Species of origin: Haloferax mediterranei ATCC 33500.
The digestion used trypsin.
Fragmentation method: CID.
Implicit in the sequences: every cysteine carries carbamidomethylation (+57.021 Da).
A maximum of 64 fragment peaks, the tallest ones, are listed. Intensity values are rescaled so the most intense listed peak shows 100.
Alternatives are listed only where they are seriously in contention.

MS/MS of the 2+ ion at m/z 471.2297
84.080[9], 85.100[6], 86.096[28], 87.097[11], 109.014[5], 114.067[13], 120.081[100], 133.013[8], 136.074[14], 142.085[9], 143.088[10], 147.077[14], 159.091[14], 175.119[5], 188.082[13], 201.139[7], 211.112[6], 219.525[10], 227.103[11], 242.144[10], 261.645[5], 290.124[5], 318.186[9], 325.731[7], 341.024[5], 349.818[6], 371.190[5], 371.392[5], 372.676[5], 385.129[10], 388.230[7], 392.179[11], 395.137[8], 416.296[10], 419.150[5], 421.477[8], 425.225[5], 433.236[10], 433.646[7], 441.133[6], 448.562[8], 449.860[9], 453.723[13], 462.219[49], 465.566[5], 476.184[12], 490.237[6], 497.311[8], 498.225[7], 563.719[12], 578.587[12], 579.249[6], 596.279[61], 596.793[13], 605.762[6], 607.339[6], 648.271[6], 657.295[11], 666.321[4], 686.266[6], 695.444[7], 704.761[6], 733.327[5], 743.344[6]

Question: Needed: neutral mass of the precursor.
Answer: (m/z − 1.00728) × 2 = 940.445 Da.

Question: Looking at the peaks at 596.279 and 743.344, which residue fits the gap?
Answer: The separation is 147.065, consistent with phenylalanine (F) at residue mass 147.068.

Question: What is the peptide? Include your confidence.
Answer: (fo)-LGFSNYGR (90%)

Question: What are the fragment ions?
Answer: y1+ = 175.119, y5+ = 596.279, y6+ = 743.344, b1+ = 142.085, y5-NH3+ = 579.249, y5-NH3++ = 290.124, y7-NH3++ = 392.179, a3+ = 318.186, p-H2O++ = 462.219, immonium L/I = 86.096, immonium F = 120.081, immonium Y = 136.074

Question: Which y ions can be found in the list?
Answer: y1, y5 and y6.

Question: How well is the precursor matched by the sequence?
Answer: Referenced to the computed m/z of 471.2274, the error is +4.8 ppm.

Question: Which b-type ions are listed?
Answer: b1.

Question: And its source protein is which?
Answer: Serine protease (HFX_6076, I3RAE3), residues 376 to 383; it is shared, with other genes numbering 1.